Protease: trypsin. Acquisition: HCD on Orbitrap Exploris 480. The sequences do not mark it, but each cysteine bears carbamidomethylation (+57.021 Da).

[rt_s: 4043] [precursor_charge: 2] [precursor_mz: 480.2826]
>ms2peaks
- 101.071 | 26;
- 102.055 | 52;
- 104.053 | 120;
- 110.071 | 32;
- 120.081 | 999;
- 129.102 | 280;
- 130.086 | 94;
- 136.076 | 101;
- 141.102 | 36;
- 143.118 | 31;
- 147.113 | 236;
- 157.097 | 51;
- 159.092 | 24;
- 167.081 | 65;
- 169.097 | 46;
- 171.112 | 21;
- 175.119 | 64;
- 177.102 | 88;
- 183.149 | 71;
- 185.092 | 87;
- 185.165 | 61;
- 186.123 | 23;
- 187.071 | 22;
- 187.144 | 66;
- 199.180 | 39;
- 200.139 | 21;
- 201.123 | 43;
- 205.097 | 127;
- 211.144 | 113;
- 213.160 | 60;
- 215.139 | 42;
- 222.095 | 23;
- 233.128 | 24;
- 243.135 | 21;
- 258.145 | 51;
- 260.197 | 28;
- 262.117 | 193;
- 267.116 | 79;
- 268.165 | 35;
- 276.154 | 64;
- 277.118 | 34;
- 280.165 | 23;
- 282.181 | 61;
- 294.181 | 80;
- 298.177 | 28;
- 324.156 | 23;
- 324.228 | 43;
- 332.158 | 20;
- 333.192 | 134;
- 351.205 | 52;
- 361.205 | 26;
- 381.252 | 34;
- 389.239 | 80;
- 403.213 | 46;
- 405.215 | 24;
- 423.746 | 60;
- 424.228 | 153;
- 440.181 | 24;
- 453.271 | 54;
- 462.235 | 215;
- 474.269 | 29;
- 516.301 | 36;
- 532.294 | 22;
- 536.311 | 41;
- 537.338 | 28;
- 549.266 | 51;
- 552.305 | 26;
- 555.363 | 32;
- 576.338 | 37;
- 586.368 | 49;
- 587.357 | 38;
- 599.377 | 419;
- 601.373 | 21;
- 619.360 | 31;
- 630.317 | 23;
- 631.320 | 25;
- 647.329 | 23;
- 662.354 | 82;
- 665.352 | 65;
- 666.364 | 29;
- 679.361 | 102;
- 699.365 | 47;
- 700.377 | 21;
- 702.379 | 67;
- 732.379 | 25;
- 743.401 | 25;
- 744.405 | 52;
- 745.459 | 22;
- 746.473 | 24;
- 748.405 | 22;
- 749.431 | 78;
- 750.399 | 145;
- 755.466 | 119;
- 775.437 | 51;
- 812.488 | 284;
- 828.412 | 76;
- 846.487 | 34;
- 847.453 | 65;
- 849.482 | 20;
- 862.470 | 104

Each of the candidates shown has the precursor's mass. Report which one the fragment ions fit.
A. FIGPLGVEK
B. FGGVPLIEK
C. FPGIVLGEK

Candidate B: FGGVPLIEK.

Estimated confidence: fairly confident, 95%
What each peak is: 102.055 imm E, 120.081 imm F, 129.102 y1-H2O, 130.086 y1-NH3, 147.113 y1, 177.102 a2, 205.097 b2, 258.145 y2-H2O, 262.117 b3, 276.154 y2, 324.228 int(PLI), 389.239 y3, 453.271 int(PLIE), 599.377 y5, 755.466 y7, 812.488 y8